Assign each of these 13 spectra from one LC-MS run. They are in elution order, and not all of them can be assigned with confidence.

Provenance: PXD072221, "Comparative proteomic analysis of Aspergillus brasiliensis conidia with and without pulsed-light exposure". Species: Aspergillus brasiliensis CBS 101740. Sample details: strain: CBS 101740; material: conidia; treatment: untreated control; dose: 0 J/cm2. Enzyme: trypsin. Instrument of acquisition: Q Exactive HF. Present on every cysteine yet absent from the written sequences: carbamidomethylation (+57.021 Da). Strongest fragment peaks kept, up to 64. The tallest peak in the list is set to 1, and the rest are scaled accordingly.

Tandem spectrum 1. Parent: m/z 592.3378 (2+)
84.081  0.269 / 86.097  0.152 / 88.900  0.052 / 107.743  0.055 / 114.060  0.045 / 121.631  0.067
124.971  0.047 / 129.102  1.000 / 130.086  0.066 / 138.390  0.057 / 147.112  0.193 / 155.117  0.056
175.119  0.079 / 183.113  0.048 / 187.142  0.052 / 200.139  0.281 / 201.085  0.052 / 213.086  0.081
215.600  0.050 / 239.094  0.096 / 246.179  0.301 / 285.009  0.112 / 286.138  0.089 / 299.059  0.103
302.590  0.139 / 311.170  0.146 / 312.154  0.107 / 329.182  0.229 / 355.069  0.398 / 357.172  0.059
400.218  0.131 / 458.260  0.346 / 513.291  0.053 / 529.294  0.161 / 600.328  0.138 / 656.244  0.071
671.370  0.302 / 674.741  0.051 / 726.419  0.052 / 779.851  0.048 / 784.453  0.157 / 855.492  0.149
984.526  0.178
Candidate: AKEAIAAAPDVK (confidence 99%)
Molecular formula: C52H90N14O17
Bonds covered: 9 of 11
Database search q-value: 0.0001
Assigned peaks: imm. K-NH3 at 84.081, imm. L/I at 86.097, y(1)-H2O at 129.102, y(1)-NH3 at 130.086, y(1) at 147.112, b(2)-NH3 at 183.113, b(2) at 200.139, internal-EA at 201.085, internal-PD at 213.086, y(2) at 246.179, b(3)-H2O at 311.170, b(3)-NH3 at 312.154, b(3) at 329.182, b(4) at 400.218, y(4) at 458.260, y(5) at 529.294, y(6) at 600.328, y(7) at 671.370, b(8) at 726.419, y(8) at 784.453, y(9) at 855.492, y(10) at 984.526

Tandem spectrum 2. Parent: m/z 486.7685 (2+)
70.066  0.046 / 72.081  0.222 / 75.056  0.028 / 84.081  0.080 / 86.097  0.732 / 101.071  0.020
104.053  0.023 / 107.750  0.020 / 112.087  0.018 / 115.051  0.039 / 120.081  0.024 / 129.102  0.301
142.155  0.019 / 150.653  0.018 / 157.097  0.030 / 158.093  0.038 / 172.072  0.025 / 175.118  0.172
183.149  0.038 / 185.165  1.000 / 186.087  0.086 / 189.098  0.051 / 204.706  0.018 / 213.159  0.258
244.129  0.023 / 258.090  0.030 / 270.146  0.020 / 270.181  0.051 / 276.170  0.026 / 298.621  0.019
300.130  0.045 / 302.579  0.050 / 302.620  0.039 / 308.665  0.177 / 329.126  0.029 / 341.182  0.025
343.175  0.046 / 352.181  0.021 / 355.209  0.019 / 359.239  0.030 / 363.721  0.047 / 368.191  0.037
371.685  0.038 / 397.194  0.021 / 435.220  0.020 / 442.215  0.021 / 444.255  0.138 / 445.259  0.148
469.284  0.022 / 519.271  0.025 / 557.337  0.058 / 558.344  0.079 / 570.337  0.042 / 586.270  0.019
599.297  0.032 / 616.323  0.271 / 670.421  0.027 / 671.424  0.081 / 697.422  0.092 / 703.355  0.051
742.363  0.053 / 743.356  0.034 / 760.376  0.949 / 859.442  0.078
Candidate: LVGSPCAIR (confidence 99%)
Molecular formula: C41H73N13O12S
Bonds covered: 7 of 8
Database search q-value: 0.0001
Assigned peaks: imm. P at 70.066, imm. V at 72.081, imm. L/I at 86.097, imm. R-NH3 at 112.087, internal-VG-CO at 129.102, internal-VG at 157.097, y(1)-NH3 at 158.093, y(1) at 175.118, a(2) at 185.165, b(2) at 213.159, internal-VGS at 244.129, internal-PC at 258.090, b(3) at 270.181, y(5)++ at 308.665, internal-PCA at 329.126, internal-VGSP at 341.182, y(6)-H2O++ at 343.175, y(6)++ at 352.181, y(3) at 359.239, y(7)-H2O++ at 371.685, y(4) at 519.271, y(5)-NH3 at 599.297, y(5) at 616.323, y(6) at 703.355, y(7)-H2O at 742.363, y(7)-NH3 at 743.356, y(7) at 760.376, y(8) at 859.442
Likely co-fragmented peptide: GGGQIIPTAR (2+), giving b(2) at 115.051, b(3) at 172.072, b(4) at 300.130, y(4) at 444.255, y(5) at 557.337, y(6) at 670.421

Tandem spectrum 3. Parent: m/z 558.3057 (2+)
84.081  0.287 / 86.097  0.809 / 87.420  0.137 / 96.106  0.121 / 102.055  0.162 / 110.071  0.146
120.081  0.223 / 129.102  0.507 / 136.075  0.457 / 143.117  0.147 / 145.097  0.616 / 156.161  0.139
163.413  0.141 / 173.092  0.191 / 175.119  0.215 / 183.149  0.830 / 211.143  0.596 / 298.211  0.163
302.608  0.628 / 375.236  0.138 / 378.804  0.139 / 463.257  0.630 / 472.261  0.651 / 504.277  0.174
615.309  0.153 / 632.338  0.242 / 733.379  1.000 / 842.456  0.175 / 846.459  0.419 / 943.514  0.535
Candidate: TAPLTQELSR (confidence 99%)
Molecular formula: C47H82N14O17
Bonds covered: 7 of 9
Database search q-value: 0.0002
Assigned peaks: imm. L/I at 86.097, imm. E at 102.055, a(2) at 145.097, b(2) at 173.092, y(1) at 175.119, internal-PL-CO at 183.149, internal-PL at 211.143, y(3) at 375.236, y(8)-H2O++ at 463.257, y(8)++ at 472.261, y(4) at 504.277, y(5)-NH3 at 615.309, y(5) at 632.338, y(6) at 733.379, y(7) at 846.459, y(8) at 943.514

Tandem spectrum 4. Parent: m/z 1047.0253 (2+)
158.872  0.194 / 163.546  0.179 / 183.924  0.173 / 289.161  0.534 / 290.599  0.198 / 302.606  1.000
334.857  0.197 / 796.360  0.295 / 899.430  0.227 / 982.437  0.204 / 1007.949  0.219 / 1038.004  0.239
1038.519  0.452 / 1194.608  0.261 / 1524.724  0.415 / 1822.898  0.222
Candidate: KFVGHTNDVLSVSFSADNR (confidence 60%)
Assigned peaks: y(2) at 289.161, y(7) at 796.360, b(8) at 899.430, y(11) at 1194.608, y(14) at 1524.724

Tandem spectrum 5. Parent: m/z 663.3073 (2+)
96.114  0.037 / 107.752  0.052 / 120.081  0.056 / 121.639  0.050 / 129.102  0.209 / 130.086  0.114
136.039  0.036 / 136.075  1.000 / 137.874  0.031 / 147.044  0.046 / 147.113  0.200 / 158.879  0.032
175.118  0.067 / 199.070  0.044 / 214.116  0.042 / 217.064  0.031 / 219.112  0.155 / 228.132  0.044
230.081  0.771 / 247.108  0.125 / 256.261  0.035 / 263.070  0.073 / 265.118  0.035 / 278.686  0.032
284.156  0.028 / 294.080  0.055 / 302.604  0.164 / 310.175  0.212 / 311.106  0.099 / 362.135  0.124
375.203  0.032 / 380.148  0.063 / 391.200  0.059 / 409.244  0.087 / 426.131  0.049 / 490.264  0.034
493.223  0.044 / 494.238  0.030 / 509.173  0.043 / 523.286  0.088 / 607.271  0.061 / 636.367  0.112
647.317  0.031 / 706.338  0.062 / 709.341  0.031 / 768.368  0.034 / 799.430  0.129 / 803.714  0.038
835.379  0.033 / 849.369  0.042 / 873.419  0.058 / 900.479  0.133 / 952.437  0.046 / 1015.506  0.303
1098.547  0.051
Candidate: YM(ox)DTYLNVYK (confidence 99%)
Molecular formula: C61H88N12O19S
Bonds covered: 8 of 9
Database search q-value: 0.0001
Assigned peaks: y(1)-H2O at 129.102, y(1)-NH3 at 130.086, imm. Y at 136.075, y(1) at 147.113, internal-NV at 214.116, internal-LN at 228.132, b(2)-CH4SO at 247.108, internal-M(ox)D at 263.070, internal-TY at 265.118, y(2) at 310.175, b(2) at 311.106, b(3)-CH4SO at 362.135, y(3) at 409.244, b(3) at 426.131, internal-YLNV at 490.264, b(4)-H2O at 509.173, y(4) at 523.286, y(5) at 636.367, y(6) at 799.430, y(7) at 900.479, b(8)-CH4SO at 952.437, y(8) at 1015.506, y(9)-CH4SO at 1098.547

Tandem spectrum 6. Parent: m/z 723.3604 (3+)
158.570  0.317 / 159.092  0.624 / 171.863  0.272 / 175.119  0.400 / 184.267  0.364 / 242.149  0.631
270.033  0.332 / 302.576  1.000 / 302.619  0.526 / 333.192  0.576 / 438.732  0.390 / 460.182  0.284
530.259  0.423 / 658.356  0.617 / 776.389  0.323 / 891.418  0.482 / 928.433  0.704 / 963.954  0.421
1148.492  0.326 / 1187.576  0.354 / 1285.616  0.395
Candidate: GALAAEDRVPEPADTAAAEWK (confidence 90%)
Molecular formula: C94H146N26O33
Bonds covered: 7 of 20
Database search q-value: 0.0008
Assigned peaks: imm. W at 159.092, b(3) at 242.149, y(2) at 333.192, y(10)++ at 530.259, y(7) at 776.389, y(8) at 891.418, y(17)++ at 928.433, y(18)++ at 963.954, y(12) at 1285.616

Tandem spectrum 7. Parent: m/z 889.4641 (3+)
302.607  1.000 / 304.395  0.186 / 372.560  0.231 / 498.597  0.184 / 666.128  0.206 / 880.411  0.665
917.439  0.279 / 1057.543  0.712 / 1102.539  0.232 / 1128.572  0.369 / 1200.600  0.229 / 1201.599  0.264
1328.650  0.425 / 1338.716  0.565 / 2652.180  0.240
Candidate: FIADRDQAPSVQPIAPGVQEETAVK (confidence 60%)
Assigned peaks: b(8) at 917.439, y(10) at 1057.543, y(11) at 1128.572, b(11) at 1200.600, b(11) iso1 at 1201.599, b(12) at 1328.650, y(13) at 1338.716

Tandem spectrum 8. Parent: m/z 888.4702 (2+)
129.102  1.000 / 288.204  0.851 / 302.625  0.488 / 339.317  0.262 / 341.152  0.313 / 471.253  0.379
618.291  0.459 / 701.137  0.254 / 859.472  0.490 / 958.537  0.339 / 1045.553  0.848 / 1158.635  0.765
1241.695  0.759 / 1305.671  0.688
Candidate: DNKIM(ox)ISVSGIQADLR (confidence 90%)
Molecular formula: C74H130N22O26S
Bonds covered: 6 of 15
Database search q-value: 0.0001
Assigned peaks: y(2) at 288.204, b(3)-NH3 at 341.152, b(4) at 471.253, b(5) at 618.291, y(8) at 859.472, y(9) at 958.537, y(10) at 1045.553, y(11) at 1158.635, y(12) at 1305.671

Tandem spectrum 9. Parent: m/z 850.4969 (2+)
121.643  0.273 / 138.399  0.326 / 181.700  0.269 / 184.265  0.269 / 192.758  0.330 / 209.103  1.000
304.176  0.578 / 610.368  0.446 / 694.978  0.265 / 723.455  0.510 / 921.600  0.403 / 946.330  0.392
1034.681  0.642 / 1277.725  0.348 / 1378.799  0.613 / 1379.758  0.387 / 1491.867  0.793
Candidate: HALTGADIVVIPAGIPR (confidence 90%)
Molecular formula: C77H130N22O21
Bonds covered: 6 of 16
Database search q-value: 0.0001
Assigned peaks: b(2) at 209.103, b(3)-H2O at 304.176, y(6) at 610.368, y(7) at 723.455, y(9) at 921.600, y(10) at 1034.681, y(14) at 1378.799, y(15) at 1491.867

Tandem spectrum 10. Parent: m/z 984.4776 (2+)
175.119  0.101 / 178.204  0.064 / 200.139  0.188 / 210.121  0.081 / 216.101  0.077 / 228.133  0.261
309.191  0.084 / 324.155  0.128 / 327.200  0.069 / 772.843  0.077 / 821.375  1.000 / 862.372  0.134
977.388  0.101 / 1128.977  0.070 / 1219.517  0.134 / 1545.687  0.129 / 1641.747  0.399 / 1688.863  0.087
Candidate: QVVPPEVLEDTWNNGDR (confidence 90%)
Molecular formula: C85H130N24O30
Bonds covered: 7 of 16
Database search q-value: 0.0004
Assigned peaks: y(1) at 175.119, a(2) at 200.139, b(2)-H2O at 210.121, b(2) at 228.133, b(3)-H2O at 309.191, internal-PPE at 324.155, b(3) at 327.200, y(13)++ at 772.843, y(14)++ at 821.375, y(7) at 862.372, y(8) at 977.388, y(10) at 1219.517, y(14) at 1641.747

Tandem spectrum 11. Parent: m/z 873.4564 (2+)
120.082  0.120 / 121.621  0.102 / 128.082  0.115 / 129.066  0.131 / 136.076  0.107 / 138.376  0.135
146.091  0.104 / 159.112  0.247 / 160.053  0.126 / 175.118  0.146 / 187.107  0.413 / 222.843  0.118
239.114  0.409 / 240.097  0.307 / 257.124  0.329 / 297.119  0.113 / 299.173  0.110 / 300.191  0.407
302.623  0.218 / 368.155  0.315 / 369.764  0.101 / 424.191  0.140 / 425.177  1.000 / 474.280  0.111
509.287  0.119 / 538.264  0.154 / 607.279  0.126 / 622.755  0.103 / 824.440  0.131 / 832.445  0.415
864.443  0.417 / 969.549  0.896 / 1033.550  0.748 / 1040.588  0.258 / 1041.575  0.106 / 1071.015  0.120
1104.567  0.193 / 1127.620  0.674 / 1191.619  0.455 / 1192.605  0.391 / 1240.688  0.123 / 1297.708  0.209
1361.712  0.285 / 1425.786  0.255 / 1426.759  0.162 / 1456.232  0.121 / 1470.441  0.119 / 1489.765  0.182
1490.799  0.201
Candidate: QQQGLSAPTTLM(ox)WLR (confidence 99%)
Molecular formula: C76H124N22O23S
Bonds covered: 7 of 14
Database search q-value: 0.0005
Assigned peaks: y(1) at 175.118, b(2)-H2O at 239.114, b(2)-NH3 at 240.097, b(2) at 257.124, b(3)-NH3 at 368.155, b(4)-H2O at 424.191, b(4)-NH3 at 425.177, y(3) at 474.280, b(5)-NH3 at 538.264, parent-H2O++ at 864.443, y(8)-CH4SO at 969.549, y(8) at 1033.550, y(9)-CH4SO at 1040.588, y(9) at 1104.567, y(10)-CH4SO at 1127.620, y(10) at 1191.619, y(12) at 1361.712, y(13)-CH4SO at 1425.786, y(13) at 1489.765

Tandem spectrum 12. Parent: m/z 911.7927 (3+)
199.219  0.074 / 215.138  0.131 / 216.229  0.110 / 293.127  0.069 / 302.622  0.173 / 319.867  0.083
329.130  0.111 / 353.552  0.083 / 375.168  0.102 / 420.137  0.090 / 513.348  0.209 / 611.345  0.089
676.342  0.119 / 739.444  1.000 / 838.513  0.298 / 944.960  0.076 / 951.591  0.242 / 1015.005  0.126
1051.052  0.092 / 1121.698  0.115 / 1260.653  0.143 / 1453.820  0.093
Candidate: TLCCVLENYQTDDGIIVPEPLRK (confidence 90%)
Molecular formula: C118H193N31O39S2
Bonds covered: 7 of 22
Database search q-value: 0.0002
Assigned peaks: b(2) at 215.138, b(3) at 375.168, internal-CCV at 420.137, y(4) at 513.348, y(6) at 739.444, y(7) at 838.513, y(8) at 951.591, y(10) at 1121.698

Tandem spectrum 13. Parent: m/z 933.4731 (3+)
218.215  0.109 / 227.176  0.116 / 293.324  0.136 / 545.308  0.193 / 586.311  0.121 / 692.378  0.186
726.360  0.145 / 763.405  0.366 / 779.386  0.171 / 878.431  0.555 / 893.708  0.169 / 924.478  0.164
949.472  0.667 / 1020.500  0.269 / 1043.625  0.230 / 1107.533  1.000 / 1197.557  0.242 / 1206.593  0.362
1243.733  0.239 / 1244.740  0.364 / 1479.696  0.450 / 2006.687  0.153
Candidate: LGEAEDVLRSDFFLVSAADAFVEAAR (confidence 90%)
Molecular formula: C125H192N32O41
Bonds covered: 9 of 25
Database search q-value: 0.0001
Assigned peaks: y(5) at 545.308, y(6) at 692.378, y(7) at 763.405, y(8) at 878.431, y(9) at 949.472, y(10) at 1020.500, y(11) at 1107.533, y(12) at 1206.593, b(13) at 1479.696